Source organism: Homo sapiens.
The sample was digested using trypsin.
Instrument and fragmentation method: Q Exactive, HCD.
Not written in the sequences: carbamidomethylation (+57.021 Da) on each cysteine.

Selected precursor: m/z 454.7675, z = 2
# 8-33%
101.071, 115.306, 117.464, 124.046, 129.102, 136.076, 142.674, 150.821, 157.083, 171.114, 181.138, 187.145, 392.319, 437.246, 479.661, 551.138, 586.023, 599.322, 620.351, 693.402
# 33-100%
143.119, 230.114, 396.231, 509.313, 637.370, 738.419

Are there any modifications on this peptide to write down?
Yes. What should be reported: a heavy SILAC label on R8.

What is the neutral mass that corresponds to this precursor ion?
Mass (neutral) 907.520 Da, computed as (m/z − 1.00728) × 2.

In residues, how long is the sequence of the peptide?
The peptide is 8 residues long.

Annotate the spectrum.
y1 181.138, y3 396.231, y4 509.313, y5 637.370, y6 738.419, b2 171.114, y5-NH3 620.351, a2 143.119, internal TQ 230.114, Imm-Q 101.071

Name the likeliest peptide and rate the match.
1. GLTQIQSR(+6) | very high

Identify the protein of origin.
Gem-associated protein 4 (GEMIN4, P57678), residues 222 to 229.